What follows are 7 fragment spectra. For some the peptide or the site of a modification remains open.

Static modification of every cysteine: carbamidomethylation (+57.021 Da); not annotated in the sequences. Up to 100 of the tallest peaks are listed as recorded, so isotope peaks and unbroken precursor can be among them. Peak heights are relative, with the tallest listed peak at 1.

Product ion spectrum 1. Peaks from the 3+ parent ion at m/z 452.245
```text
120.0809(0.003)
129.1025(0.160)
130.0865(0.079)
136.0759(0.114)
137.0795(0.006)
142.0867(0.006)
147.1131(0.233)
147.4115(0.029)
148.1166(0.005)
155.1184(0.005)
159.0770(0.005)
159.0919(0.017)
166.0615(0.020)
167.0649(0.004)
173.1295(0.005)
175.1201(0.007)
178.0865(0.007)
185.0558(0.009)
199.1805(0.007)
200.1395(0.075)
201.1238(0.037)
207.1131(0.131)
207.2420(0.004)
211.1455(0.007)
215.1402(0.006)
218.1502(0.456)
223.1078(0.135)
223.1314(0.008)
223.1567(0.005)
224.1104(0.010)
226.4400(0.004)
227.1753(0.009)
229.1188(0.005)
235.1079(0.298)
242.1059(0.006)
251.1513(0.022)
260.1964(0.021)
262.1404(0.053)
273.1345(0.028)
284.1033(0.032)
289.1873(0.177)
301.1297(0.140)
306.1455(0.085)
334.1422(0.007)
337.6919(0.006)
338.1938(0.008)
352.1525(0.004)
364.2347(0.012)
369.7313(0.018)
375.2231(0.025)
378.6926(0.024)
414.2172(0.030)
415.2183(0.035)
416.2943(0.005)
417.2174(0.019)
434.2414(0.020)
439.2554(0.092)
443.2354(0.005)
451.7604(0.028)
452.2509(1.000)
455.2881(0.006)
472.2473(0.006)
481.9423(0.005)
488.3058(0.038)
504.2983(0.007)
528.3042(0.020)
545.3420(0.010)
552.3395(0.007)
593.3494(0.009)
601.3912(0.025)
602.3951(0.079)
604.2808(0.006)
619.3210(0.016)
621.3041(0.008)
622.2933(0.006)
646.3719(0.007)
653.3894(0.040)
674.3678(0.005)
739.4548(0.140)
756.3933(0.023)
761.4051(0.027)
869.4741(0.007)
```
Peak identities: none made
Likeliest peptide: unidentified

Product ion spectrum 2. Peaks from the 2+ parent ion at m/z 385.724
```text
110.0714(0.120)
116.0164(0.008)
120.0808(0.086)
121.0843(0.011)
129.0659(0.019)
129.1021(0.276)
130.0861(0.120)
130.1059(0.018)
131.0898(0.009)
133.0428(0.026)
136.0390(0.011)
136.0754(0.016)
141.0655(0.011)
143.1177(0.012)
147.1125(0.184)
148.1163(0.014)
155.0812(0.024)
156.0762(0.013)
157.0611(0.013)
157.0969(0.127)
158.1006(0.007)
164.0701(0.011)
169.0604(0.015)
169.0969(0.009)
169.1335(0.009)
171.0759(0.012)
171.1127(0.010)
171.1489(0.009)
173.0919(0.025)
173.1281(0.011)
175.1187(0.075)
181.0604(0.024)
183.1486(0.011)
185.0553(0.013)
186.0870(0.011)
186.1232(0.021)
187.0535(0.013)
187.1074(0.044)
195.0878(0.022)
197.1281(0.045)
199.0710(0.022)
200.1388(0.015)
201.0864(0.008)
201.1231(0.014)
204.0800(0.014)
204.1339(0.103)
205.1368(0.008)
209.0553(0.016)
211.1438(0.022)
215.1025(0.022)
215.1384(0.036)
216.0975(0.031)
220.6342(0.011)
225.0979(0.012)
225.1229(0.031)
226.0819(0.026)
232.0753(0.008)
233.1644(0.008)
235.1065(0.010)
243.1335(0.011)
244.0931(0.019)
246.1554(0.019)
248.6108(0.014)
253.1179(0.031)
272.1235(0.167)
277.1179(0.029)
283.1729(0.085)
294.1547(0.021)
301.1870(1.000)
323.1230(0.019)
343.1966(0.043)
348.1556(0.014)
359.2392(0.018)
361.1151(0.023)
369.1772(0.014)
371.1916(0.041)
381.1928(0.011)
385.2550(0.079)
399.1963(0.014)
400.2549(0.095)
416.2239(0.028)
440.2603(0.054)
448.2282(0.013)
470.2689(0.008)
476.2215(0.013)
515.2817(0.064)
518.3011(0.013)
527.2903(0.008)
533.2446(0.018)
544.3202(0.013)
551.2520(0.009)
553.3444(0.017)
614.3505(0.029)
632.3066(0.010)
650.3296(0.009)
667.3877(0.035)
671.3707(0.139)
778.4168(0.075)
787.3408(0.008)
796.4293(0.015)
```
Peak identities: 129.1021: a2+, 130.0861: y1-NH3+, 130.1059: a2+ M+1, 131.0898: y1-NH3+ M+1, 147.1125: y1+, 148.1163: y1+ M+1, 155.0812: int(PG), 157.0969: b2+, 158.1006: b2+ M+1, 169.1335: int(VP-CO), 186.1232: y2-H2O+, 187.1074: y2-NH3+, 197.1281: int(VP), 204.1339: y2+, 205.1368: y2+ M+1, 215.1025: int(VD), 272.1235: int(GVD), 301.1870: y3+, 343.1966: a4+, 369.1772: int(DVPG), 371.1916: b4+, 400.2549: y4+, 515.2817: y5+, 614.3505: y6+, 671.3707: y7+
Likeliest peptide: VGVDVPGK
Confidence: 98%
Matched intensity: 61%

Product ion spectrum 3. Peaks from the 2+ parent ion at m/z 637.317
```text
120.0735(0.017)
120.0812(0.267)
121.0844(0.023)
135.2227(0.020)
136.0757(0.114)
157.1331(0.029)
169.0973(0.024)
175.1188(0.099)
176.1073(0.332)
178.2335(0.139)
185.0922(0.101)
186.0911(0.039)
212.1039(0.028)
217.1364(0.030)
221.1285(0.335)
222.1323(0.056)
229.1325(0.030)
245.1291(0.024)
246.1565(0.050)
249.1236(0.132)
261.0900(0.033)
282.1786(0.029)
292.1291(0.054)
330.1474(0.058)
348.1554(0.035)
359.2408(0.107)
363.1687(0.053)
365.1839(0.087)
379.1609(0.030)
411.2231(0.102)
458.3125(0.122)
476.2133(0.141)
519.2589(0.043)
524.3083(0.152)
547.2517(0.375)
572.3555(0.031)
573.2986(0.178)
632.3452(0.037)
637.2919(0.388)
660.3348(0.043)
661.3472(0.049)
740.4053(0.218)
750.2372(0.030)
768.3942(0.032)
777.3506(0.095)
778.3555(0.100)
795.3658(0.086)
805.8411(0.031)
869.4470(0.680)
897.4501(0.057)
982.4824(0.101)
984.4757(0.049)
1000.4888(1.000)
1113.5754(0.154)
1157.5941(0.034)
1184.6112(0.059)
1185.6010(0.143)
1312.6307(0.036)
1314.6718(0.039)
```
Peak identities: none made
Likeliest peptide: no confident match

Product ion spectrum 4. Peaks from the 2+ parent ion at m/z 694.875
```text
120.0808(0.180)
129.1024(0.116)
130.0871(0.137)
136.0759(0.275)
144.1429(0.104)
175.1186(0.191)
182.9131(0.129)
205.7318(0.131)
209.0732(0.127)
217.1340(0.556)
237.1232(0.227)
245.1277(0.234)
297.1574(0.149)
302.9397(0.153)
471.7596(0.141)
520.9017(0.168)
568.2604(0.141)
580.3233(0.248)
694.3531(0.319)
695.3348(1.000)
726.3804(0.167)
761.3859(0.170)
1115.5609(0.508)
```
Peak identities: none made
Likeliest peptide: unknown

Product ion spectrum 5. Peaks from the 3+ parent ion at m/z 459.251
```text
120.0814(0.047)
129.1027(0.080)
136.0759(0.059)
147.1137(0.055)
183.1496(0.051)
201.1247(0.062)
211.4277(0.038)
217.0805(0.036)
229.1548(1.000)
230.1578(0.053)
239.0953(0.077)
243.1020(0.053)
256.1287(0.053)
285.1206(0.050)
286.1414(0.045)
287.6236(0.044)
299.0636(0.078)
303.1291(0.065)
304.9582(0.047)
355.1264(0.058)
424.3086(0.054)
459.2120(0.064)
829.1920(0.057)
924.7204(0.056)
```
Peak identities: none made
Likeliest peptide: unidentified

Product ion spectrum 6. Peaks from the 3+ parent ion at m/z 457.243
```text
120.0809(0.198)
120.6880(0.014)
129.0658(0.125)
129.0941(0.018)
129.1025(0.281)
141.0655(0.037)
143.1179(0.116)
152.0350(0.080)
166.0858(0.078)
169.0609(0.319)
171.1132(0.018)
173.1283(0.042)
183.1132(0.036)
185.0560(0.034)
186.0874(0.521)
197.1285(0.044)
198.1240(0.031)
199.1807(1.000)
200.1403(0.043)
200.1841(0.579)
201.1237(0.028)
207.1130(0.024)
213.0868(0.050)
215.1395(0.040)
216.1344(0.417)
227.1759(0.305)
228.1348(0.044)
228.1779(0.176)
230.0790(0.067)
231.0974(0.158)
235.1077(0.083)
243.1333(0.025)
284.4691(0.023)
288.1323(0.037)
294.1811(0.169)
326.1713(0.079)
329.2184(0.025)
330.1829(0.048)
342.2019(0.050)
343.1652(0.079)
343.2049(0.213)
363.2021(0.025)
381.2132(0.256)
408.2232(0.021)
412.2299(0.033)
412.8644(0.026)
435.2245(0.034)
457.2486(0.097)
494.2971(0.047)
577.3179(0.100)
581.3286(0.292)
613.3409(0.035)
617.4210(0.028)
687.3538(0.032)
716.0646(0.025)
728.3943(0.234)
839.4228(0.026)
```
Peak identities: none made
Likeliest peptide: not identified

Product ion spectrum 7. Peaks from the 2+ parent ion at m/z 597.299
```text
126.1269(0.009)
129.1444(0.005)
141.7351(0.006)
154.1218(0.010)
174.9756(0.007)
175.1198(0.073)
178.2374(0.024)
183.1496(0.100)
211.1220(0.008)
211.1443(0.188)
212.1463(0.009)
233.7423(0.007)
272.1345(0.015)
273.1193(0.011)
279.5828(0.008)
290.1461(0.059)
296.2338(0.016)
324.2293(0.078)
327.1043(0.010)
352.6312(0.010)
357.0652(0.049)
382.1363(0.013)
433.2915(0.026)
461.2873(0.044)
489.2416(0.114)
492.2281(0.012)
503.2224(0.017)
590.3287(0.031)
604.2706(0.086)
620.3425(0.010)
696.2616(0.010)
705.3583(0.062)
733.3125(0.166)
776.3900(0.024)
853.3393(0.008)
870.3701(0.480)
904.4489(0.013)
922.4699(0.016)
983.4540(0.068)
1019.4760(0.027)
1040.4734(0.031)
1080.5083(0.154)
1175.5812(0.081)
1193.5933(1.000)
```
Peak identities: none made
Likeliest peptide: not identified

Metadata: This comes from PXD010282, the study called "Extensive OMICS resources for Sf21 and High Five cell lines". Species in the dataset: Spodoptera frugiperda and Trichoplusia ni. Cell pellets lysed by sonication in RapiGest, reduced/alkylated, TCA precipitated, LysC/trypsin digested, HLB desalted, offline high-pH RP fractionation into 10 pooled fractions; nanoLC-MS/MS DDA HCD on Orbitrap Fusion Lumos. Digestion enzyme: trypsin. Processing: isotope clusters collapsed and converted to charge 1; other peaks left as measured.